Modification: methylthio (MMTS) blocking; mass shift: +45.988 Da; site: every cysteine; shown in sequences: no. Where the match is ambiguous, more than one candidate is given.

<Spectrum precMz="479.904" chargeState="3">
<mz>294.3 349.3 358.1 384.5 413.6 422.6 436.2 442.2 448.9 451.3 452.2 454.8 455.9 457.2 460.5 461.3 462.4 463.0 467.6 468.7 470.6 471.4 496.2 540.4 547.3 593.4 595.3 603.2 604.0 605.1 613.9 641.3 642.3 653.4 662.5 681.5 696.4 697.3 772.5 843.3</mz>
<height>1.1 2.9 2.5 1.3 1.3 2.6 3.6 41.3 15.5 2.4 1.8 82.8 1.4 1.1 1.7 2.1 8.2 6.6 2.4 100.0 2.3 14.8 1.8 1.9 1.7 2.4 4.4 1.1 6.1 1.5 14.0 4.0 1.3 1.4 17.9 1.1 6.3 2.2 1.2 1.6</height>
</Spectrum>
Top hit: NPFHVFTDWFK, probability 99%
Modifications: none
Chemical formula: C72H92N16O16
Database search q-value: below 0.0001
Species: Bemisia tabaci
Neutral mass: 1436.690 Da
Order not shown by the fragments: F3-F6, T7-K11
Peak assignments:
442.2,y10(3+)
462.4,y3-H2O
613.9,y9(2+)
662.5,y10(2+)
696.4,y5
697.3,y5 iso1

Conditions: The sample was prepared from Bemisia tabaci. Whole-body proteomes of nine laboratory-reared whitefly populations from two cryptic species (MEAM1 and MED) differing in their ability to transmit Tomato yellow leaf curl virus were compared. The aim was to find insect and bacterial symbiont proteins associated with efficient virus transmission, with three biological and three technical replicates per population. Sample conditions: material: whole adult insects; medium: cotton seedlings. The protein sample was treated with trypsin for digestion. Acquisition was done on LTQ Orbitrap Velos. Fragment m/z values are accurate only to about 0.5.